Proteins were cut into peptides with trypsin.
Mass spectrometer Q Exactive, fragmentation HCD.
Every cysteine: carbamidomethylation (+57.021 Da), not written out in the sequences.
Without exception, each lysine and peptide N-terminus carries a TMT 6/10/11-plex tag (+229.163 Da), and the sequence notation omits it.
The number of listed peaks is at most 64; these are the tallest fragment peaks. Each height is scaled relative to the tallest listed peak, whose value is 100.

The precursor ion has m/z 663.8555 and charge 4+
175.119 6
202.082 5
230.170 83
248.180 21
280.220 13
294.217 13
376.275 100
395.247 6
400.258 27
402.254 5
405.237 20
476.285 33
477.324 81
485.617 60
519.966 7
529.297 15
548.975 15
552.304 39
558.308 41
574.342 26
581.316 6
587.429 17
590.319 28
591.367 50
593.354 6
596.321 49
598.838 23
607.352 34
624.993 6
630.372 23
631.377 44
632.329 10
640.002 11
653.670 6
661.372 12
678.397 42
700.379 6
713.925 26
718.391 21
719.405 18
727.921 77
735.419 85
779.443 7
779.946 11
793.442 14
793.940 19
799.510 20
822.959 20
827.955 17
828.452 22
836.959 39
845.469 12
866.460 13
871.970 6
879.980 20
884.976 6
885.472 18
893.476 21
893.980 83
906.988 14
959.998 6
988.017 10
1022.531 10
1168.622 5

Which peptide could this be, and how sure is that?
#1 KPDREEIQMSNMGSNTK (prob. 99%)

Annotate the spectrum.
internal SN = 202.082; tag ion = 230.170; b1^2+ = 294.217; y1 = 376.275; b3^2+ = 400.258; b6^3+ = 405.237; y2 = 477.324; b8^3+ = 485.617; b9^3+ = 529.297; b10^3+ = 558.308; y3-NH3 = 574.342; b1 = 587.429; y3 = 591.367; b11^3+ = 596.321; b6-NH3^2+ = 598.838; b6^2+ = 607.352; b12^3+ = 640.002; y4-NH3 = 661.372; y4 = 678.397; y5-NH3 = 718.391; b8-NH3^2+ = 719.405; b8^2+ = 727.921; y5 = 735.419; b9^2+ = 793.442; b9^2+ M+1 = 793.940; b3 = 799.510; b10-H2O^2+ = 827.955; b10-NH3^2+ = 828.452; b10^2+ = 836.959; y6 = 866.460; b11-H2O^2+ = 884.976; b11-NH3^2+ = 885.472; b11^2+ = 893.980; b13^2+ = 988.017; b14-H2O^2+ = 1022.531